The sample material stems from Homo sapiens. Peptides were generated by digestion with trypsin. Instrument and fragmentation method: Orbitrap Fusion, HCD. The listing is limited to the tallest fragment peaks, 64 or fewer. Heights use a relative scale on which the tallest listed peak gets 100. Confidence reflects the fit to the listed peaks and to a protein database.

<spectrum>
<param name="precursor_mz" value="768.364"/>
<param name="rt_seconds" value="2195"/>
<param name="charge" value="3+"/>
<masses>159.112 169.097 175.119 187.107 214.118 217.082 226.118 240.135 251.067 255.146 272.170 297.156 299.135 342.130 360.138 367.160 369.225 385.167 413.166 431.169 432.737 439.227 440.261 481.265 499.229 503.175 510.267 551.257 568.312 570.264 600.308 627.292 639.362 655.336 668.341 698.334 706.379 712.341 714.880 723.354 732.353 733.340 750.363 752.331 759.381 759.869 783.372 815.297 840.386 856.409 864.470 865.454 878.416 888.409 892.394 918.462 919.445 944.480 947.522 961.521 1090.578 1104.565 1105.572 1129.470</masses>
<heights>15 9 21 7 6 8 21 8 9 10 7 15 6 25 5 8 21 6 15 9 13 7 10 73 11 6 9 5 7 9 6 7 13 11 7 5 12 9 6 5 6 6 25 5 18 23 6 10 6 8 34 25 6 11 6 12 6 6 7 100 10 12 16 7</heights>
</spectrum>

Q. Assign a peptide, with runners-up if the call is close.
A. AAAPQAW[+15.9949]AGPM[+15.9949]EEPPQAQAPPR [probable]

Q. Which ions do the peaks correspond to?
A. 961.52 y9, 481.27 y9 2+, 864.47 y8, 226.12 internal PQ, 369.23 y3, 175.12 y1, 297.16 internal APQ, 432.74 y8 2+, 639.36 y6, 499.23 internal PQAW[+15.9949], 888.41 y16-H2O 2+, 255.15 y2-NH3, 1090.58 y10, 440.26 y4, 169.10 internal AP, 712.34 b7, 570.26 internal PQAW[+15.9949]A, 510.27 b6, 240.14 internal AAP, 272.17 y2, 439.23 b5, 627.29 internal PQAW[+15.9949]AG, 568.31 y5, 919.45 b10-H2O, 732.35 y13 2+, 783.37 b8, 214.12 b3, 840.39 b9, 944.48 y9-NH3, 723.35 y13-H2O 2+

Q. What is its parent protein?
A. Drebrin (DBN1, Q16643), residues 391 to 412.

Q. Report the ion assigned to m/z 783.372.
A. m/z 783.372 is labelled b8, which refers to the first 8 residues (AAAPQAWA), charge 1+.

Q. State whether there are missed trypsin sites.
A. Zero.

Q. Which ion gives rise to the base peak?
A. m/z 961.521 = y9; the last 9 residues (PPQAQAPPR), charge 1+.